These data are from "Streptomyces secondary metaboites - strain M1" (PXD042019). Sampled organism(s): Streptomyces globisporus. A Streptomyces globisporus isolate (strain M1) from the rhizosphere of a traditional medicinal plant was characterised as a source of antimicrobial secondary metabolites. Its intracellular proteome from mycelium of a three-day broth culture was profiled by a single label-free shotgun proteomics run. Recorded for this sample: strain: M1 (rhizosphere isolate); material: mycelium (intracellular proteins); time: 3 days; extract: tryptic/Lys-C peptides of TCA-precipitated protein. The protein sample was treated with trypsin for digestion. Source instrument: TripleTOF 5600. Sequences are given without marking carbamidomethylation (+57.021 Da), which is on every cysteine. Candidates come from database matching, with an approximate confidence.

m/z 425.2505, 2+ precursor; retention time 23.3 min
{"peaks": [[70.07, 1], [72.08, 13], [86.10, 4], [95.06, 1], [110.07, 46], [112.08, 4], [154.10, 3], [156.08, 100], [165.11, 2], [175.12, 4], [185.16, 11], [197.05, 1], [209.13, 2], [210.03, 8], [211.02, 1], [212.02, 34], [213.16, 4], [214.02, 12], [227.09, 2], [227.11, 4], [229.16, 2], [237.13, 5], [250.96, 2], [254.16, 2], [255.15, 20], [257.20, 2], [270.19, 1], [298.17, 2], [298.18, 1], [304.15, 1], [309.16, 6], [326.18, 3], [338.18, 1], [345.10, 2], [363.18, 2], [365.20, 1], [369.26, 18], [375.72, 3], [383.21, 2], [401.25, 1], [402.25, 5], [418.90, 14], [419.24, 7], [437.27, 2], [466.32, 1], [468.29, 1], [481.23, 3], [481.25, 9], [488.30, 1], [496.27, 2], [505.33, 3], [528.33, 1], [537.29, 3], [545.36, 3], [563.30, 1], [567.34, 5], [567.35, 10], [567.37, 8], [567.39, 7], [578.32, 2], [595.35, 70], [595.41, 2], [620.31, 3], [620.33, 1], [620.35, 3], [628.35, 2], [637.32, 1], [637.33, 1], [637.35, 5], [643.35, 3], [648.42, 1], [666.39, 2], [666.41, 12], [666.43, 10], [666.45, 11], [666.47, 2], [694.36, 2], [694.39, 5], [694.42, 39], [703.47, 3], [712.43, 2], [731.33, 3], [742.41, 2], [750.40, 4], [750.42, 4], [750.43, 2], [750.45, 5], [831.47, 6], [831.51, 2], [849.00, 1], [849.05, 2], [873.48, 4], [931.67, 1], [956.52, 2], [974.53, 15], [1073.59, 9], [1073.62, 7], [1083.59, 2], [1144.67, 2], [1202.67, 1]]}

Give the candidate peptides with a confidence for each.
VLRPEVH
Chance of being right: 0.99

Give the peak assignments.
70.07 immonium P, 72.08 immonium V, 86.10 immonium L/I, 110.07 immonium H, 156.08 y1, 185.16 a2, 213.16 b2, 255.15 y2, 298.18 b5(2+), 365.20 internal RPE-H2O, 369.26 b3, 375.72 y6(2+), 383.21 internal RPE, 466.32 b4, 481.25 y4, 595.35 b5, 620.31 y5-NH3, 637.35 y5, 666.43 a6, 694.42 b6, 750.43 y6

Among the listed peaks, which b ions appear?
b2, b3, b4, b5 and b6.

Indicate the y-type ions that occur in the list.
y1, y2, y4, y5 and y6.